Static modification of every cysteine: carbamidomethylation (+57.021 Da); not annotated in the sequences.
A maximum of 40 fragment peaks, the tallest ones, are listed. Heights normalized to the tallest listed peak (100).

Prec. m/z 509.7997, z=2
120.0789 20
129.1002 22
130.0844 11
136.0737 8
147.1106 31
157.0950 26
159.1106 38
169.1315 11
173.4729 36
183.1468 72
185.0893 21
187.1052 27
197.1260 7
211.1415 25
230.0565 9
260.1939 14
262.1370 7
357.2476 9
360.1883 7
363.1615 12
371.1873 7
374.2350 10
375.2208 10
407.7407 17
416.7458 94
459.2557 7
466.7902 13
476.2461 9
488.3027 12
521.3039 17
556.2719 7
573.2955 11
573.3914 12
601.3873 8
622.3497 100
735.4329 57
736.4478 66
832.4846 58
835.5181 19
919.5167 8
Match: VSPLTFNIK
Conf.: confident
Other possibilities: none
Modified residues: none | Theoretical neutral mass: 1017.5859 Da | Precursor mass error: -1.0 ppm | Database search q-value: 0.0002 | From protein: Serum deprivation-response-like protein (ROHU_015593, A0A498NNQ1) | Protein positions: 320-328 | Protein's organism: Labeo rohita | Precursor neutral mass: 1017.585 Da | Order taken from the database: none
Annotation: imm F = 120.0789, y1-H2O = 129.1002, y1-NH3 = 130.0844, y1 = 147.1106, internal SP-CO = 157.0950, a2 = 159.1106, internal PL-CO = 183.1468, internal SP = 185.0893, b2 = 187.1052, internal PL = 211.1415, y2 = 260.1939, internal TFN = 363.1615, y3 = 374.2350, y7-H2O^2 = 407.7407, y7^2 = 416.7458, internal PLTF = 459.2557, internal LTFN = 476.2461, y4 = 521.3039, internal PLTFN = 573.2955, y5 = 622.3497, y6 = 735.4329, y7 = 832.4846, y8 = 919.5167

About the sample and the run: Origin (species): Labeo rohita. Experimental condition: material: intestine tissue; treatment: vehicle (PBS injection); time: 48 hours post infection. Proteolysis: trypsin. Precursors were fragmented using HCD; instrument: Orbitrap Fusion.